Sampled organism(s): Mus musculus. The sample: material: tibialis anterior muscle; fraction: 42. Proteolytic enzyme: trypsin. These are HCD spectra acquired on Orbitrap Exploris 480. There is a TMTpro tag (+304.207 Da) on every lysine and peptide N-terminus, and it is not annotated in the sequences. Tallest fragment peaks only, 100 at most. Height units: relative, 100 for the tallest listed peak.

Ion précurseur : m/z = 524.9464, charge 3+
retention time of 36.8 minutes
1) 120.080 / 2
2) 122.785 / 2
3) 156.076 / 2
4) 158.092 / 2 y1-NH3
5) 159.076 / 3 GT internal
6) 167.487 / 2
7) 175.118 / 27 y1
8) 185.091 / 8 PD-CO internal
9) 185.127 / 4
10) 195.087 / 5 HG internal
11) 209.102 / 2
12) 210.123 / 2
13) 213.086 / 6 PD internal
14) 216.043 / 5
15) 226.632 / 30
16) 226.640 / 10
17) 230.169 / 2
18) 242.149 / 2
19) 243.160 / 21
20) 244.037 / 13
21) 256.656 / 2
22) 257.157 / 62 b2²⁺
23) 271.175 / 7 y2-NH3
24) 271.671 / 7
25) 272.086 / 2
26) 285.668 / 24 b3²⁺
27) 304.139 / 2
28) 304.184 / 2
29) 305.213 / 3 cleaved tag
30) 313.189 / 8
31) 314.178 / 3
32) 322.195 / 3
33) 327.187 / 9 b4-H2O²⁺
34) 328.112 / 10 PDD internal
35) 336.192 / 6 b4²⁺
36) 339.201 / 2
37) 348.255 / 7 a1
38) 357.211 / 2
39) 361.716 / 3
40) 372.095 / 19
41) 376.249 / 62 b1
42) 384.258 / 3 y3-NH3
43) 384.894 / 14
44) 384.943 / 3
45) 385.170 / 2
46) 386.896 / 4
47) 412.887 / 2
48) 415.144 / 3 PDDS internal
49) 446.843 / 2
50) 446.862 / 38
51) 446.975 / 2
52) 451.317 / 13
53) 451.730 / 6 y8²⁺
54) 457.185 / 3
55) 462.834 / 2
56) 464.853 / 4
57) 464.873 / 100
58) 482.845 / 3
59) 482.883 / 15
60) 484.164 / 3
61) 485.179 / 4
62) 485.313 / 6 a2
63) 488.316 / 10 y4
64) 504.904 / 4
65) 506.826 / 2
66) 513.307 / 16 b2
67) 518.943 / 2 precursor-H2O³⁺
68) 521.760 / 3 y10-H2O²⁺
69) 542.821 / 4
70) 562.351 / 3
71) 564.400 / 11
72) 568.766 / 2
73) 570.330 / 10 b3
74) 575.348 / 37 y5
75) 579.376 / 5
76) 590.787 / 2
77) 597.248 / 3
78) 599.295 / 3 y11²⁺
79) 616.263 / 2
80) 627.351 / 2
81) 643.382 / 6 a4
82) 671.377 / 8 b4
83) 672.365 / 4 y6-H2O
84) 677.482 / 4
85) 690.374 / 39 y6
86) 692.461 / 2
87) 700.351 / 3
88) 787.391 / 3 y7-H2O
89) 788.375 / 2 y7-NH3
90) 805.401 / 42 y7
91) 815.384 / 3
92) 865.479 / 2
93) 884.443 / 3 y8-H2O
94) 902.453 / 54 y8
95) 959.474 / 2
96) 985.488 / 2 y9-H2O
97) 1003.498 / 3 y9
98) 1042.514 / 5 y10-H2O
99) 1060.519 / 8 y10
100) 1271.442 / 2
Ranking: {"AHGTPDDSSLLR": 0.99}
PTMs: only the fixed ones
Chemical formula: C60[13C]7H110N18[15N]2O23
Monoisotopic mass: 1571.8228 Da
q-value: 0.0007
Source protein: Myomegalin (Pde4dip, Q80YT7)
Residues: 1290-1301
Species: Mus musculus